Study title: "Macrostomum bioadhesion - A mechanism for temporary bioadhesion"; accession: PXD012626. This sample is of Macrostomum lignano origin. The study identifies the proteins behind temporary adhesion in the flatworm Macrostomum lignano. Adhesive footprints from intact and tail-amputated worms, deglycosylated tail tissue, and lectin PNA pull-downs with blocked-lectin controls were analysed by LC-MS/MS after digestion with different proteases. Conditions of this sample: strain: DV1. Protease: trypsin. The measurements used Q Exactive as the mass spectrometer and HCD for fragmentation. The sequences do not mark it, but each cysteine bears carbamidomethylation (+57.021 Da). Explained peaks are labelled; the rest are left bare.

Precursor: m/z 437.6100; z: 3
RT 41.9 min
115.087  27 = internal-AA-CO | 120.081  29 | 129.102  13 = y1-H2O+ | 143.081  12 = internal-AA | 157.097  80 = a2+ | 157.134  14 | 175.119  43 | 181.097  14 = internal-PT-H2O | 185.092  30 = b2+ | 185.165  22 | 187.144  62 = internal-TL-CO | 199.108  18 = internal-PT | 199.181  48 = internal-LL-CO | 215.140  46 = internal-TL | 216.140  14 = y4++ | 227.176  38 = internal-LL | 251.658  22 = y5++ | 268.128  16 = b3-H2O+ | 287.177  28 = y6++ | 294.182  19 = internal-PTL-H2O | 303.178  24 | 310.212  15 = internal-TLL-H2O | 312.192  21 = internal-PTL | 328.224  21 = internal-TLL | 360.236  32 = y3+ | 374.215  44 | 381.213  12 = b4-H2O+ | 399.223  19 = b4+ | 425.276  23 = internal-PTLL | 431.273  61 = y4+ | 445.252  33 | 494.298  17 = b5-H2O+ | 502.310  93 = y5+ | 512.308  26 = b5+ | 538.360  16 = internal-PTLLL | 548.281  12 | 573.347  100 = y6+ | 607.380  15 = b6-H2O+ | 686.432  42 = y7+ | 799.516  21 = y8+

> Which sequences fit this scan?
1) SPTLLLLAAAGRK (confidence 0.99)

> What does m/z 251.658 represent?
For m/z 251.658, the assignment is y5++: the last 5 residues (AAGRK), charge 2+.

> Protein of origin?
protein disulfide-isomerase (A0A1I8IQ59), residues 847 to 859 (not unique: other genes encoding it, 3).

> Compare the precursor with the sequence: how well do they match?
The error is 0.0 ppm, given a calculated m/z of 437.6100.

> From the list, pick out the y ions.
y3, y4, y5, y6, y7 and y8.